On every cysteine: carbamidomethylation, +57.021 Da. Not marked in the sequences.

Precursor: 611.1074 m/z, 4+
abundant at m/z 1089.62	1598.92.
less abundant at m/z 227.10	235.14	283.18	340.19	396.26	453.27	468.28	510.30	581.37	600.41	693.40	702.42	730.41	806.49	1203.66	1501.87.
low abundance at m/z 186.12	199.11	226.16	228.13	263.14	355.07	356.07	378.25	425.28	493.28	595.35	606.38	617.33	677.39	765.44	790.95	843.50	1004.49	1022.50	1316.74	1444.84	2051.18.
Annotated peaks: y6+ 693.40 | y7+ 806.49 | y9+ 1089.62 | y10+ 1203.66 | y11+ 1316.74 | y12+ 1444.84 | y13+ 1501.87 | y14+ 1598.92 | y18+ 2051.18 | b2+ 263.14 | b5+ 617.33 | b6+ 730.41 | b7+ 843.50 | y14-H2O++ 790.95 | a2+ 235.14 | a6+ 702.42 | internal GK 186.12 | internal PE-CO 199.11 | internal KP 226.16 | internal PE 227.10 | internal IN 228.13 | internal PGK 283.18 | internal PEL 340.19 | internal LPGK 396.26 | internal PELL 453.27 | internal KPEL 468.28 | internal PGKIN 510.30
Interpretation: YVKPELLPGKINPWIGRFSVK (prob. 99%)
PTMs: none | Theoretical neutral mass: 2440.3995 Da | Precursor error: +0.4 ppm | Backbone bonds with an ion: 12 of 20 | Organism: Verticillium dahliae | Residues the ladder does not order: Y1-V2, P4-E5, P13-W14, G16-K21

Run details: Material from Verticillium dahliae JR2 was analysed. Experimental condition: strain: JR2; material: mycelium; medium: potato dextrose medium; time: 5 days growth; extract: GFP-Trap pull-down eluate. Digestion was done with trypsin. What were the spectra measured on? Q Exactive HF. The peak lists were processed by MaxQuant, which moves fragments of known charge to their 1+ m/z.